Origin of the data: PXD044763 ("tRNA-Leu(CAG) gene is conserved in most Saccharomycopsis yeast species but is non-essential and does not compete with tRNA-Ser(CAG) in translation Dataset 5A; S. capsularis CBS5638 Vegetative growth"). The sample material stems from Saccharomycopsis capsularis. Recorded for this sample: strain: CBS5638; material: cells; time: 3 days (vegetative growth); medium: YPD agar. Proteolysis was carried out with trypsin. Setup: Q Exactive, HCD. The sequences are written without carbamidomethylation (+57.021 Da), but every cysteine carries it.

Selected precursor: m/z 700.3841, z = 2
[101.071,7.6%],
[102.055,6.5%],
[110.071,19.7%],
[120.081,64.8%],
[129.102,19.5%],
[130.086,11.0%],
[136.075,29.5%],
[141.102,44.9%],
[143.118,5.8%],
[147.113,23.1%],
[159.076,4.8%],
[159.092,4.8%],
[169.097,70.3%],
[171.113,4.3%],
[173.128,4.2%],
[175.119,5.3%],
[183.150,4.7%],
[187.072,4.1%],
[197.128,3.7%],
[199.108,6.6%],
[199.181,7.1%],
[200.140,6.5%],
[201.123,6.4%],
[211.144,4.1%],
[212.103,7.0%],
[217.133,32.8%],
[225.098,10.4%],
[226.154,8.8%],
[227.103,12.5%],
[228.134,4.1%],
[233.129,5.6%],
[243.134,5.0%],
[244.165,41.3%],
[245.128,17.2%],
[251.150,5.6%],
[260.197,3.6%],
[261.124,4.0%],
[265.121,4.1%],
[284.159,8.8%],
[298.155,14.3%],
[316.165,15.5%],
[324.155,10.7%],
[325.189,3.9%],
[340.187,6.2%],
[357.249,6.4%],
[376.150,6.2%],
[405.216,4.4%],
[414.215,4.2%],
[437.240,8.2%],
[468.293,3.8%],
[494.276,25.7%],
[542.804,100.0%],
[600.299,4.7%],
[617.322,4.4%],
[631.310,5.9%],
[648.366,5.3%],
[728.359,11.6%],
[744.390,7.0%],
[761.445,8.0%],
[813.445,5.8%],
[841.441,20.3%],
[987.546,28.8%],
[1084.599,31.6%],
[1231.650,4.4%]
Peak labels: none
Interpretation: unassigned
Precursor neutral mass: 1398.754 Da